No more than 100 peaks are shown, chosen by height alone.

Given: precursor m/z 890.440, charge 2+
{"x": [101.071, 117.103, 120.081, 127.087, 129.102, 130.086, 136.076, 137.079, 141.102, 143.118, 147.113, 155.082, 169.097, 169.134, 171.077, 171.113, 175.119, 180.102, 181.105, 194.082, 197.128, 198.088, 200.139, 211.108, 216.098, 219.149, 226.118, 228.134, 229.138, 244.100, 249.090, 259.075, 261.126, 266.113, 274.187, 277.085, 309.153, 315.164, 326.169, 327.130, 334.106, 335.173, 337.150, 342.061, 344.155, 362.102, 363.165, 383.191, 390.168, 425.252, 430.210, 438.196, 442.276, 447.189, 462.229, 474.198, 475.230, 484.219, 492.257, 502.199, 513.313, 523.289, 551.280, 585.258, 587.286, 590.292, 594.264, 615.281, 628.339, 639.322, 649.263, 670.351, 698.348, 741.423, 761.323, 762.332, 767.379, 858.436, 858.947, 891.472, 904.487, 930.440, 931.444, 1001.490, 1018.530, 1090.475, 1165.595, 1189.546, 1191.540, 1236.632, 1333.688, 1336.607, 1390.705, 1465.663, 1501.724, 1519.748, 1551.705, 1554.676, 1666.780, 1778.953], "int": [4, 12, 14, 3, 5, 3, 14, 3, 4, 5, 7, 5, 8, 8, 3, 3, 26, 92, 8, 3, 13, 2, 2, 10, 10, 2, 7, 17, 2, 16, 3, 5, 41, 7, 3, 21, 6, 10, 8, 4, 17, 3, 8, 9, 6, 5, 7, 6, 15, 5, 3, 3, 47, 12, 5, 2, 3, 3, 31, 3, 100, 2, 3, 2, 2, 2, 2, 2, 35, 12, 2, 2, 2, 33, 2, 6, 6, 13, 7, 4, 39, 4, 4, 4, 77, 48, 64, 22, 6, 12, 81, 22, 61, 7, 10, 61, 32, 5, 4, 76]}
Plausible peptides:
  IM[Oxidation]EGPAFNYLDAPAVR, 0.99
Formula: C80H122N20O24S
Intensity explained: 59%
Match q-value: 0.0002
Taxon: Danio rerio
Observed mass: 1778.865 Da
Fragment assignments:
| m/z | ion |
|---|---|
| 120.081 | Imm-F |
| 127.087 | GP-CO internal |
| 136.076 | Imm-Y |
| 137.079 | Imm-Y+i |
| 141.102 | PA-CO internal |
| 143.118 | AV-CO internal |
| 155.082 | GP internal |
| 169.097 | PA internal |
| 171.113 | AV internal |
| 175.119 | y1 |
| 197.128 | b2-CH4SO |
| 226.118 | GPA internal |
| 249.090 | M[Oxidation]E-CO internal |
| 259.075 | M[Oxidation]E-H2O internal |
| 261.126 | b2 |
| 274.187 | y2 |
| 277.085 | M[Oxidation]E internal |
| 326.169 | b3-CH4SO |
| 334.106 | M[Oxidation]EG internal |
| 383.191 | b4-CH4SO |
| 390.168 | b3 |
| 425.252 | y4-NH3 |
| 430.210 | PAFN internal |
| 442.276 | y4 |
| 447.189 | b4 |
| 513.313 | y5 |
| 551.280 | b6-CH4SO |
| 587.286 | a6 |
| 615.281 | b6 |
| 628.339 | y6 |
| 698.348 | b7-CH4SO |
| 741.423 | y7 |
| 858.436 | precursor-CH4SO(2+) |
| 904.487 | y8 |
| 1018.530 | y9 |
| 1165.595 | y10 |
| 1236.632 | y11 |
| 1333.688 | y12 |
| 1390.705 | y13 |
| 1519.748 | y14 |
| 1666.780 | y15 |

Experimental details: Taxonomy: Danio rerio. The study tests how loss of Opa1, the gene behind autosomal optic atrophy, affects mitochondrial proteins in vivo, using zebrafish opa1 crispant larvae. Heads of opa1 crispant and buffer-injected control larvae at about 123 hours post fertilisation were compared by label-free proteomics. Experimental condition: material: larval heads. Protein digestion was performed with trypsin. The instrument in this experiment was Q Exactive. Fragment m/z values are singly charged equivalents where a charge could be assigned, and as recorded otherwise.